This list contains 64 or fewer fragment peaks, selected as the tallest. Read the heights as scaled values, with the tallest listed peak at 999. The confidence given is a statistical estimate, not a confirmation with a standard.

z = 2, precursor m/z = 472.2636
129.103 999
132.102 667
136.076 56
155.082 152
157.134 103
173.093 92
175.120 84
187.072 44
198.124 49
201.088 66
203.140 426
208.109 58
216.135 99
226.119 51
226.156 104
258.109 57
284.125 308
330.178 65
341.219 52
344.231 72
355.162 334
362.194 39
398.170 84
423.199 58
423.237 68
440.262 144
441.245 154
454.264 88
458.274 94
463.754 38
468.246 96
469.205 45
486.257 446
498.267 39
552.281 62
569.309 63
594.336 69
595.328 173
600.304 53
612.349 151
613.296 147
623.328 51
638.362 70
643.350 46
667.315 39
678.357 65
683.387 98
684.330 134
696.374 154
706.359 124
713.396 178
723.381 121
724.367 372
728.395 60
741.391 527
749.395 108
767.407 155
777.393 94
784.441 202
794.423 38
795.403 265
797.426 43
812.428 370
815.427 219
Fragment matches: 132.10 (y1), 203.14 (y2), 486.26 (y5), 600.30 (y6), 728.40 (y7), 815.43 (y8), 216.14 (b2), 344.23 (b3), 458.27 (b4), 612.35 (b6), 741.39 (b7), 812.43 (b8), 468.25 (y5-18), 198.12 (b2-18), 440.26 (b4-18), 441.25 (b4-17), 594.34 (b6-18), 595.33 (b6-17), 723.38 (b7-18), 724.37 (b7-17), 362.19 (b7-18^2+), 794.42 (b8-18), 795.40 (b8-17), 713.40 (a7), 463.75 (precursor-17^2+), 155.08 (int PG), 173.09 (int EA-28), 187.07 (int GE), 201.09 (int EA), 258.11 (int GEA), 284.13 (int PGE), 330.18 (int SKN), 355.16 (int PGEA), 398.17 (int NPGE)
Possible sequences: {"KSKNPGEAL": "99%"}
Modifications: none | Error: -0.8 ppm | Explained intensity: 64% | Protein: Phosphatidylinositol 4,5-bisphosphate 3-kinase catalytic subunit delta isoform (PIK3CD, O00329) | Protein's organism: Homo sapiens | Neutral mass: 942.513 Da

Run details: Taxon: Homo sapiens. The sample: material: lung tumor tissue; clinical group: non-small cell lung carcinoma; extract: MHC class I immunoprecipitation (W6/32), eluted peptides. No digest: the peptides were measured without adding a protease. Acquisition instrument: orbitrap.